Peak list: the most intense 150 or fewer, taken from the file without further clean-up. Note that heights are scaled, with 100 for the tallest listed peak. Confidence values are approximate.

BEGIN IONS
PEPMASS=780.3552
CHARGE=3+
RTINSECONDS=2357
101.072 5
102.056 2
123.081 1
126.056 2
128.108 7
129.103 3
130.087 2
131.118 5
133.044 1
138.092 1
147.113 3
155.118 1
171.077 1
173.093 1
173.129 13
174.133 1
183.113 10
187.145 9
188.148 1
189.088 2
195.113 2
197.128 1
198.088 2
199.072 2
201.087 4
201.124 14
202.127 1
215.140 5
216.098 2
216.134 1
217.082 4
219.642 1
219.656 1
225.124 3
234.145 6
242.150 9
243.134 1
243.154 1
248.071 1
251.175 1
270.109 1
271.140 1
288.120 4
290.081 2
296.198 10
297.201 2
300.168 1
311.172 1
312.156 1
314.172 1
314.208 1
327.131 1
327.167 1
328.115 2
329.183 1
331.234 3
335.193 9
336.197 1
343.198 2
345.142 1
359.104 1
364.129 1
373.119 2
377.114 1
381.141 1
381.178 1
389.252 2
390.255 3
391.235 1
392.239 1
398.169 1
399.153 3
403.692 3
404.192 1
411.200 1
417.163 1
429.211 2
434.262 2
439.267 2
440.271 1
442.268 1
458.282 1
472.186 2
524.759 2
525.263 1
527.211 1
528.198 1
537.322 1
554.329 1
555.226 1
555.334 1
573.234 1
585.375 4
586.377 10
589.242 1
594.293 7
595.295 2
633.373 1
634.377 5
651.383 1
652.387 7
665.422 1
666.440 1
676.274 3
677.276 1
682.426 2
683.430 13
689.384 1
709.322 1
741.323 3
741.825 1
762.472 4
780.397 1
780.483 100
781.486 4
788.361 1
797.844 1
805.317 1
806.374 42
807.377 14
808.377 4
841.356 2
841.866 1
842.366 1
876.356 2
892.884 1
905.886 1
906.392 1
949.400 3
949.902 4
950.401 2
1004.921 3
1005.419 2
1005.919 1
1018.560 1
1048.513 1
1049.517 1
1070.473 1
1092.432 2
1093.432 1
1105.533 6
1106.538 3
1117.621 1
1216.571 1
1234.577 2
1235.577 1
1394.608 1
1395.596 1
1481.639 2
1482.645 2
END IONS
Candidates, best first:
1. VTLQSEAESC[Carbamidomethyl]EGK[GG]PDC[Carbamidomethyl]VTSK [almost certain]
PTMs: carbamidomethylation on C10, a diglycine remnant of ubiquitin on K13 and carbamidomethylation on C16
Formula: C93H155N27O39S2
Matched intensity: 55%
Protein match: Isoform 3 of E3 SUMO-protein ligase ZNF451 (ZNF451, Q9Y4E5-4)
Position in protein: 274-293
Order not shown by the fragments: V1-T2, A7-E8
Annotation: 101.072 imm Q | 102.056 imm E | 129.103 y1-18 | 130.087 y1-17 | 133.044 imm C(cam) | 147.113 y1 | 171.077 internal TS-18 | 173.093 internal EA-28 | 173.129 a2 | 174.133 a2 13C | 183.113 b2-18 | 187.145 internal TL-28 | 188.148 internal TL-28 13C | 189.088 internal TS | 197.128 internal TL-18 | 198.088 internal QS-18 | 199.072 internal SE-18 | 201.087 internal EA | 201.124 b2 | 202.127 b2 13C | 215.140 internal TL | 216.098 internal QS | 216.134 y2-18 | 217.082 internal SE | 234.145 y2 | 242.150 internal LQ | 243.154 internal LQ 13C | 248.071 internal SC[Carbamidomethyl] | 270.109 internal SEA-18 | 288.120 internal SEA | 290.081 internal C[Carbamidomethyl]E | 296.198 b3-18 | 297.201 b3-18 13C | 300.168 internal GK[GG] | 311.172 internal LQS-18 | 314.208 b3 | 327.131 internal QSE-18 | 329.183 internal LQS | 335.193 y3 | 336.197 y3 13C | 343.198 internal TLQ | 345.142 internal QSE | 359.104 internal ESC[Carbamidomethyl]-18 | 373.119 internal PDC[Carbamidomethyl] | 377.114 internal ESC[Carbamidomethyl] | 403.692 y7^2 | 404.192 y7^2 13C | 411.200 internal EGK[GG]-18 | 417.163 internal SEAE | 429.211 internal EGK[GG] | 434.262 y4 | 442.268 b4 | 472.186 internal PDC[Carbamidomethyl]V | 524.759 y8^2 | 525.263 y8^2 13C | 573.234 internal PDC[Carbamidomethyl]VT | 589.242 internal C[Carbamidomethyl]EGK[GG] | 594.293 y5 | 595.295 y5 13C | 709.322 y6 | 741.323 y12^2 | 741.825 y12^2 13C | 788.361 y7-18 | 806.374 y7 | 807.377 y7 13C | 808.377 y7 13C2 | 841.356 y14^2 | 905.886 y15^2 | 906.392 y15^2 13C | 949.400 y16^2 | 949.902 y16^2 13C | 950.401 y16^2 13C2 | 1004.921 y17-17^2 | 1005.419 y17-17^2 13C | 1005.919 y17-17^2 13C2 | 1048.513 y8 | 1049.517 y8 13C | 1105.533 y9 | 1106.538 y9 13C | 1216.571 y10-18 | 1234.577 y10 | 1235.577 y10 13C | 1394.608 y11 | 1481.639 y12 | 1482.645 y12 13C

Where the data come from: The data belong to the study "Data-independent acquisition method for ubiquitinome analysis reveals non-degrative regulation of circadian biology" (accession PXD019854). Taxon: Homo sapiens. Experimental condition: strain: U2OS; material: cells; treatment: MG132 (proteasome inhibitor); dose: 10 µM; time: 4 h; medium: DMEM with 10% fetal bovine serum; extract: diGly (K-ε-GG) antibody enrichment; fraction: pool P1. Digested with trypsin. MS instrument: Q Exactive | fragmentation: HCD.